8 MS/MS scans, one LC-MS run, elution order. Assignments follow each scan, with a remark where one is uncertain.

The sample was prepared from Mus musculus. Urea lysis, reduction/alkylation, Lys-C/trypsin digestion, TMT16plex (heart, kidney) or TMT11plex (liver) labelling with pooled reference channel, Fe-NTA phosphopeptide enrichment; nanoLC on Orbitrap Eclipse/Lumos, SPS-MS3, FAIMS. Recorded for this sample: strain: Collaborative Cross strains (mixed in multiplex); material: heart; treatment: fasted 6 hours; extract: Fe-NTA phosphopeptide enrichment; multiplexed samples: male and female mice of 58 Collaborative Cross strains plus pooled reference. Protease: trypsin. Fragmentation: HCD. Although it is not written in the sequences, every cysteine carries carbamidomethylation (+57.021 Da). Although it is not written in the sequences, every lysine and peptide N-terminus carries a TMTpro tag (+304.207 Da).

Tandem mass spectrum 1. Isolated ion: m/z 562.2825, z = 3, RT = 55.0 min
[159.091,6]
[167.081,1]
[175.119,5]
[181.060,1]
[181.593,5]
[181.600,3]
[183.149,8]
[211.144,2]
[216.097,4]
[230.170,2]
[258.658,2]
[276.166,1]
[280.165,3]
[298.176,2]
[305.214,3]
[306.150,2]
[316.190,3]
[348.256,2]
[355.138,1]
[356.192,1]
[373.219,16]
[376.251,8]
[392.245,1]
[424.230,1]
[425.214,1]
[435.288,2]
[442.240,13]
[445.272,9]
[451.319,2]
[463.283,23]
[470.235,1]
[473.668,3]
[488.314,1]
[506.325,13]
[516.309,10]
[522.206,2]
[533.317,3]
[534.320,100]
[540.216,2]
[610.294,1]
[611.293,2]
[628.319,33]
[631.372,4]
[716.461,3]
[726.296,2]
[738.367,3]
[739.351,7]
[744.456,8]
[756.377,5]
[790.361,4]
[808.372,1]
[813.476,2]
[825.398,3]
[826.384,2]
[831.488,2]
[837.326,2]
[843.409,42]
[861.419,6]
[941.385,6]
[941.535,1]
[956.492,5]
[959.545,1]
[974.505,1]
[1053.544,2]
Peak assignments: {"y1+ +R": 175.119, "y2+ +T": 276.166, "y3+ +P": 373.219, "y4+ +S[+79.9663]": 540.216, "y5+ +W": 726.296, "y7+ +SQ": 941.385, "b1+ +A": 376.251, "b2+ +S": 463.283, "b3+ +A": 534.320, "b4+ +P": 631.372, "b5+ +I": 744.456, "b6+ +S": 831.488, "b7+ +Q": 959.545, "y3-NH3+": 356.192, "y4-H3PO4+": 442.240, "y4-H2O+": 522.206, "y5-H3PO4+": 628.319, "y5-NH3++": 355.138, "y6-H3PO4+": 756.377, "y6-NH3+": 837.326, "y7-H3PO4+": 843.409, "y8-H3PO4+": 956.492, "y9-H3PO4+": 1053.544, "b2-H2O+": 445.272, "b3-H2O+": 516.309, "b6-H2O+": 813.476, "b7-H2O+": 941.535, "a1+": 348.256, "a2+": 435.288, "a3+": 506.325, "a5+": 716.461, "PI-CO internal": 183.149, "PI internal": 211.144, "SQ internal": 216.097, "PIS-H2O internal": 280.165, "PIS internal": 298.176, "W immonium": 159.091, "cleaved tag": 305.214}
Best candidate: ASAPISQWS[+79.9663]PTR
How sure: 99%
Molecular formula: C65[13C]7H115N18[15N]2O24P
Calculated monoisotopic mass: 1683.8306 Da
Precursor mass error: -2.9 ppm
Observed mass: 1683.826 Da

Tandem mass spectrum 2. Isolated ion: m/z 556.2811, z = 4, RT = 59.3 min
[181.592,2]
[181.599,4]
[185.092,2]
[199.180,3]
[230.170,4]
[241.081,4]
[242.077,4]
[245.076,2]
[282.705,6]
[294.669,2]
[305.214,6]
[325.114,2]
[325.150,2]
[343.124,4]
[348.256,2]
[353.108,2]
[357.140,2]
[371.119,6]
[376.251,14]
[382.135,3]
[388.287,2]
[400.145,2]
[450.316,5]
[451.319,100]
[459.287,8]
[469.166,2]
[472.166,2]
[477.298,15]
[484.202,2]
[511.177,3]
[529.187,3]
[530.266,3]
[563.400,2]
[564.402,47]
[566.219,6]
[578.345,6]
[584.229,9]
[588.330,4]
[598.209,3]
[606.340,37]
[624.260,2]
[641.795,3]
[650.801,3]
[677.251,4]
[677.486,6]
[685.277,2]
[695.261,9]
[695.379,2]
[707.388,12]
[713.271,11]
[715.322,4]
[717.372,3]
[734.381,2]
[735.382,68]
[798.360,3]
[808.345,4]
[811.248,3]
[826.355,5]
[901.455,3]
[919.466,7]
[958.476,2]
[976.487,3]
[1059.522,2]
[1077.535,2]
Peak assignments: {"y1+ +K": 451.319, "y2+ +I": 564.402, "y2++": 282.705, "y3+ +L": 677.486, "b1+ +A": 376.251, "b2+ +T": 477.298, "b3+ +E": 606.340, "b4+ +E": 735.382, "b6+ +PS": 919.466, "b7+ +G": 976.487, "b8+ +T": 1077.535, "y11-H3PO4++": 695.379, "b2-H2O+": 459.287, "b3-H2O+": 588.330, "b4-H2O+": 717.372, "b6-H2O+": 901.455, "b7-H2O+": 958.476, "b8-H2O+": 1059.522, "a1+": 348.256, "a3+": 578.345, "a4+": 707.388, "PS internal": 185.092, "DE internal": 245.076, "cleaved tag": 305.214}
Best candidate: ATEEPSGTGS[+79.9663]DELIK
How sure: 75%
Alternative assignments: ATEEPSGT[+79.9663]GSDELIK, 20%
Observed mass: 2221.095 Da

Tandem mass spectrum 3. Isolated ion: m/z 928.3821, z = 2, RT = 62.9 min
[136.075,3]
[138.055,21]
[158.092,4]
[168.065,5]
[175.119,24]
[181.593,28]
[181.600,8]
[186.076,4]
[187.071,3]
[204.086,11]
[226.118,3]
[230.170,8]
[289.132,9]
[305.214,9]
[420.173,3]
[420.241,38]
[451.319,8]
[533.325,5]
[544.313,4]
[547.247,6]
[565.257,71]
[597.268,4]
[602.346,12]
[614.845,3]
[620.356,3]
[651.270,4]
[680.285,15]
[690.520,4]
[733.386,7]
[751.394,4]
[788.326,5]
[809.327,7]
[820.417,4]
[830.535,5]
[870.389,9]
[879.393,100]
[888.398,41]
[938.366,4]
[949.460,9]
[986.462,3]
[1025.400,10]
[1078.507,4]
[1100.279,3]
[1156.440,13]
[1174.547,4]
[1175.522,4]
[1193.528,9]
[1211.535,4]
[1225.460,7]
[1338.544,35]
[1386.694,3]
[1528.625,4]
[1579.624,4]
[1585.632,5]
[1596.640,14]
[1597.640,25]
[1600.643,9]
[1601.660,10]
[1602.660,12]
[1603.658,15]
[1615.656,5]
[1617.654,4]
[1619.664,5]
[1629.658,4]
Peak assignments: {"y1+ +R": 175.119, "y4+ +QMM": 565.257, "y5+ +D": 680.285, "y6+ +E": 809.327, "y7+ +E": 938.366, "y8+ +S": 1025.400, "y9+ +M": 1156.440, "b1+ +D": 420.241, "b2+ +L": 533.325, "y1-NH3+": 158.092, "y2-NH3+": 289.132, "y3-NH3+": 420.173, "y4-H2O+": 547.247, "y10-H3PO4+": 1225.460, "y11-H3PO4+": 1338.544, "b3-H3PO4+": 602.346, "b4-H3PO4+": 733.386, "b5-H3PO4+": 820.417, "b6-H3PO4+": 949.460, "b7-H3PO4+": 1078.507, "b8-H3PO4+": 1193.528, "prec-H3PO4++": 879.393, "cleaved tag": 305.214}
Best candidate: DLS[+79.9663]MSEEDQMMR
How sure: 95%
Alternative assignments: DLSMS[+79.9663]EEDQMMR, 5%
Molecular formula: C64[13C]7H120N17[15N]2O30PS3
Calculated monoisotopic mass: 1854.7524 Da
Precursor mass error: -1.5 ppm
Observed mass: 1854.750 Da

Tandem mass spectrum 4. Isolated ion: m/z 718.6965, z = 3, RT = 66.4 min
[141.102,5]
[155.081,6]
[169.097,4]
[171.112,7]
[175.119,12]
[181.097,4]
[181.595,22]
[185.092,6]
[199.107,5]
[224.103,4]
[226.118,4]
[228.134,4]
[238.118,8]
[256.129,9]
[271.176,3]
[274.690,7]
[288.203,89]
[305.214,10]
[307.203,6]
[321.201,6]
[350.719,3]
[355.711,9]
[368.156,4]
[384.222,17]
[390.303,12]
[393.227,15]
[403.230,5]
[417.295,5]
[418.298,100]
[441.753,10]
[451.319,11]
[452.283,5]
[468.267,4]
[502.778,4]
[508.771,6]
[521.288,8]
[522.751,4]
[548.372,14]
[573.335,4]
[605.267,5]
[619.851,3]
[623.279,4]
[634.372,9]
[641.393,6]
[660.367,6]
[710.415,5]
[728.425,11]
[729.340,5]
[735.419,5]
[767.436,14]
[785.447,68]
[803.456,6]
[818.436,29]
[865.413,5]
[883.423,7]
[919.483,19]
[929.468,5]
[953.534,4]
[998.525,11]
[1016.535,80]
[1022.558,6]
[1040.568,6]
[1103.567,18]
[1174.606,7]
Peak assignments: {"y1+ +R": 175.119, "y2+ +I": 288.203, "y3+ +D": 403.230, "y5+ +AV": 573.335, "y6+ +S": 660.367, "y8+ +TG": 818.436, "y9+ +T": 919.483, "y10+ +P": 1016.535, "y10++": 508.771, "y11+ +S": 1103.567, "y12+ +A": 1174.606, "b1+ +L": 418.298, "b6+": 883.423, "y2-NH3+": 271.176, "y10-H2O+": 998.525, "b4-H3PO4+": 641.393, "b5-H3PO4+": 728.425, "b6-H3PO4+": 785.447, "b6-H2O+": 865.413, "b8-H3PO4+": 953.534, "b9-H3PO4+": 1040.568, "a1+": 390.303, "PA-CO internal": 141.102, "GP internal": 155.081, "PA internal": 169.097, "AV internal": 171.112, "PT-H2O internal": 181.097, "SP internal": 185.092, "PT internal": 199.107, "GPA internal": 226.118, "PAS-H2O internal": 238.118, "PAS internal": 256.129, "cleaved tag": 305.214}
Best candidate: LPS[+79.9663]GSGPASPTTGSAVDIR
How sure: 90%
Alternative assignments: LPSGS[+79.9663]GPASPTTGSAVDIR, 5%
Molecular formula: C82[13C]7H150N23[15N]2O34P
Calculated monoisotopic mass: 2153.0690 Da
Precursor mass error: -0.6 ppm
Observed mass: 2153.068 Da

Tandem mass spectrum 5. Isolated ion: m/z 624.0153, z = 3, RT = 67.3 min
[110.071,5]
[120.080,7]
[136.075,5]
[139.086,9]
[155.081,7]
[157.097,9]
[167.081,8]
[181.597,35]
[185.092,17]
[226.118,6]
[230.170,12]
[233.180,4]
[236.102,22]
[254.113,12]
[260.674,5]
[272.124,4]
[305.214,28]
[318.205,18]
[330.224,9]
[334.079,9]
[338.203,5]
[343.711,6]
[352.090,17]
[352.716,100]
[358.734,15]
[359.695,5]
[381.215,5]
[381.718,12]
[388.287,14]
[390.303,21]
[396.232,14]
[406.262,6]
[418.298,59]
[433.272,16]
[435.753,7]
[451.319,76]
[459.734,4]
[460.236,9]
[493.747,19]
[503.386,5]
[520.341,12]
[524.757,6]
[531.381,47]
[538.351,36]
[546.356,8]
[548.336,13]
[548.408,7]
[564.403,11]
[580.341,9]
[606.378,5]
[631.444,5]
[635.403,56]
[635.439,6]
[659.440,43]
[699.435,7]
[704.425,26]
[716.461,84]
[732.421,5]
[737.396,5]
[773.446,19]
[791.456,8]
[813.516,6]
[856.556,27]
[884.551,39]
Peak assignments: {"y1+ +K": 451.319, "y2+ +S": 538.351, "y3+ +P": 635.403, "y3++": 318.205, "y6++ +PSS[+79.9663]": 493.747, "b1+ +L": 418.298, "b2+ +L": 531.381, "b3+ +Q": 659.440, "b4+ +G": 716.461, "b5+ +P": 813.516, "b6+ +A": 884.551, "y2-H2O+": 520.341, "y2-H2O++": 260.674, "y4-H3PO4+": 704.425, "y4-H3PO4++": 352.716, "y5-H3PO4+": 791.456, "y5-H3PO4++": 396.232, "b4-NH3+": 699.435, "a1+": 390.303, "a2+": 503.386, "a3+": 631.444, "a6+": 856.556, "GP internal": 155.081, "PS-CO internal": 157.097, "PS-H2O internal": 167.081, "PS internal": 185.092, "GPA internal": 226.118, "PSS[+79.9663]-H2O internal": 334.079, "PSS[+79.9663] internal": 352.090, "cleaved tag": 305.214}
Best candidate: LLQGPAPSS[+79.9663]PSK
How sure: 98%
Molecular formula: C68[13C]14H139N16[15N]4O26P
Calculated monoisotopic mass: 1869.0258 Da
Precursor mass error: -0.9 ppm
Observed mass: 1869.024 Da

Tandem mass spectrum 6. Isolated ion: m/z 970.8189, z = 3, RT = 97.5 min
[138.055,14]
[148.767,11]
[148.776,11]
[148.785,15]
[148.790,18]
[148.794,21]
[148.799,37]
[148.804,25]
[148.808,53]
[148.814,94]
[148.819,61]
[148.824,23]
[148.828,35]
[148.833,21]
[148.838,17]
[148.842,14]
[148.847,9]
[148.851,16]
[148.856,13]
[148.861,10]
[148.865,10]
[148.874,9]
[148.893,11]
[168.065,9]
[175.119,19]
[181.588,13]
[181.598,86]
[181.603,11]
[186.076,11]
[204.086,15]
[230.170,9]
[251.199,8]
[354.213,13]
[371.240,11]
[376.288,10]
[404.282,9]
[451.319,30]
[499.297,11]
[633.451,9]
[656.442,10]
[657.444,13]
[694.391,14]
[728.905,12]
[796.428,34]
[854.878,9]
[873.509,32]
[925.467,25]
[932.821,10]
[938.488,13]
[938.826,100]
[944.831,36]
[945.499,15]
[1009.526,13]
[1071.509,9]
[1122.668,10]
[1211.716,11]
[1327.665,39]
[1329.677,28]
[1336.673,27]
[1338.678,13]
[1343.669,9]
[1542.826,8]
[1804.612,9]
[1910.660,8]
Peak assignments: {"y1+ +R": 175.119, "y3+ +PV": 371.240, "y4+ +Q": 499.297, "y7+ +PAE": 796.428, "y8+ +E": 925.467, "b1+ +V": 404.282, "y3-NH3+": 354.213, "b3-NH3+": 656.442, "a1+": 376.288}
Best candidate: VLRPPGGGSNFS[+79.9663]LGFDEPAEQPVR
How sure: 55%
Alternative assignments: VLRPPGGGS[+79.9663]NFSLGFDEPAEQPVR, 35%
Observed mass: 2909.435 Da

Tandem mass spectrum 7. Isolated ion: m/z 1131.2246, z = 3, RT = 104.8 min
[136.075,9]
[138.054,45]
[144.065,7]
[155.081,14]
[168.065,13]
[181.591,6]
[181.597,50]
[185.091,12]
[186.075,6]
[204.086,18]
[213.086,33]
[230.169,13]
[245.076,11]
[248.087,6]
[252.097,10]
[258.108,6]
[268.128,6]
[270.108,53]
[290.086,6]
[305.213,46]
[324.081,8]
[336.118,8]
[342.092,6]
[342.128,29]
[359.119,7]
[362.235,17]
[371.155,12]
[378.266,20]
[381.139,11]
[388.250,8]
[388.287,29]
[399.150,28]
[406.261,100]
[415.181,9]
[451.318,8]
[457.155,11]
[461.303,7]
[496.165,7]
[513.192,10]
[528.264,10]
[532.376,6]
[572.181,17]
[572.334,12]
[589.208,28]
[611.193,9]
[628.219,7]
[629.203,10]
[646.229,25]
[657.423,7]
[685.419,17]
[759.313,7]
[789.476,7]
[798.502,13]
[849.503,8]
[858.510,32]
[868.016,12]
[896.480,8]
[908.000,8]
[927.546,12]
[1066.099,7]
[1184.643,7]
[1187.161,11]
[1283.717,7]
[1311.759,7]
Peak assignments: {"y2+ +ND": 248.087, "y5+ +PDE": 589.208, "y6+ +G": 646.229, "y7+ +L": 759.313, "b1+ +T": 406.261, "b5+": 896.480, "y3-H2O+": 359.119, "y5-NH3+": 572.181, "y6-H2O+": 628.219, "y6-NH3+": 629.203, "b3-H3PO4+": 572.334, "b4-H3PO4+": 685.419, "b5-H3PO4+": 798.502, "b6-H3PO4+": 927.546, "b8-H3PO4+": 1184.643, "b9-H3PO4+": 1283.717, "b10-H3PO4++": 858.510, "a1+": 378.266, "GPD internal": 270.108, "PDE internal": 342.128, "GPDE internal": 399.150, "PSTE internal": 415.181, "PSTEL internal": 528.264, "QEVK internal": 789.476, "Y immonium": 136.075, "cleaved tag": 305.213}
Best candidate: TPS[+79.9663]LLEQEVKPSTELEYLGPDEND
How sure: 95%
Molecular formula: C133[13C]14H234N29[15N]4O55P
Calculated monoisotopic mass: 3390.6617 Da
Precursor mass error: -2.9 ppm
Observed mass: 3390.652 Da

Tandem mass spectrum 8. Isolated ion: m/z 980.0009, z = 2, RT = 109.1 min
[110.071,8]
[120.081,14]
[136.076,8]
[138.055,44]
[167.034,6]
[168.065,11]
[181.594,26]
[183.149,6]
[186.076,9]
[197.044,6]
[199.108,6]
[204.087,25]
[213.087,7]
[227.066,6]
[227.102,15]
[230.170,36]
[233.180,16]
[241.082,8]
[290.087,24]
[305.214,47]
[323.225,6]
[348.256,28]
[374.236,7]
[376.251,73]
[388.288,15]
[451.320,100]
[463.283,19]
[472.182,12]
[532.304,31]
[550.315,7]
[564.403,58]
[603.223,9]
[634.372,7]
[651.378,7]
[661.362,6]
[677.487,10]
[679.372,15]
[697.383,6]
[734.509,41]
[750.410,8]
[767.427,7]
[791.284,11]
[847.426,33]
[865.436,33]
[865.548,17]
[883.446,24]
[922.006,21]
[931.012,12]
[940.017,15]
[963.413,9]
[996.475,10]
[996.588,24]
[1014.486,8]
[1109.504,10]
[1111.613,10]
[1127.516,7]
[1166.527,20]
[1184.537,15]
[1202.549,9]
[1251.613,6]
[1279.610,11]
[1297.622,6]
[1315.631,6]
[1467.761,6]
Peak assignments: {"y1+ +K": 451.320, "y2+ +L": 564.403, "y3+ +I": 677.487, "y4+ +G": 734.509, "y5+ +M": 865.548, "y6+ +M": 996.588, "y7+ +D": 1111.613, "b1+ +A": 376.251, "b2+ +S": 463.283, "b6+": 963.413, "b3-H3PO4+": 532.304, "b4-H3PO4+": 679.372, "b5-H3PO4+": 750.410, "b6-H3PO4+": 865.436, "b7-H3PO4+": 996.475, "b8-H3PO4+": 1127.516, "b9-H3PO4+": 1184.537, "b10-H3PO4+": 1297.622, "a1+": 348.256, "prec-H3PO4++": 931.012, "F immonium": 120.081, "cleaved tag": 305.214}
Best candidate: ASS[+79.9663]FADMMGILK
How sure: 99%
Molecular formula: C71[13C]14H142N15[15N]4O26PS2
Calculated monoisotopic mass: 1957.9904 Da
Precursor mass error: -1.6 ppm
Observed mass: 1957.987 Da